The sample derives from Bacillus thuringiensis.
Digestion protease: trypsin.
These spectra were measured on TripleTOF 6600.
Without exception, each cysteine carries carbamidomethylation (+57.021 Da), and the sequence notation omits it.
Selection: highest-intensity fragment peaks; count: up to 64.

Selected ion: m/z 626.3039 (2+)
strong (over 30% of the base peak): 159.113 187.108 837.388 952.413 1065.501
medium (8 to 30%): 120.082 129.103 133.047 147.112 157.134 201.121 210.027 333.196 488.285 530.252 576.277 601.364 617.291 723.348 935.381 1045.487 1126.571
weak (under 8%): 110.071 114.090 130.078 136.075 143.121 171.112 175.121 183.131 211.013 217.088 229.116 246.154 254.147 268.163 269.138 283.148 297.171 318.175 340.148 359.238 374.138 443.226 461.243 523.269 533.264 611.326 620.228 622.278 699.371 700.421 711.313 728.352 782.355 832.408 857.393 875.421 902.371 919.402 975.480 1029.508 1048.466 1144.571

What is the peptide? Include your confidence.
{"SVLDNFDQWK": "99%"}

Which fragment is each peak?
147.11: y_1, 333.20: y_2, 461.24: y_3, 576.28: y_4, 723.35: y_5, 837.39: y_6, 952.41: y_7, 1065.50: y_8, 187.11: b_2, 919.40: b_8, 129.10: y_1-H2O, 935.38: y_7-NH3, 1048.47: y_8-NH3, 159.11: a_2, 617.29: precursor-H2O++, 229.12: LD internal, 120.08: imm F

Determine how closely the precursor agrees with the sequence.
m/z calculated: 626.3039. Resulting error: +0.1 ppm.

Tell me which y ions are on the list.
y1, y2, y3, y4, y5, y6, y7 and y8.

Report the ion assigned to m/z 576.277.
The m/z 576.277 peak is y_4, meaning the last 4 residues (DQWK), charge 1+.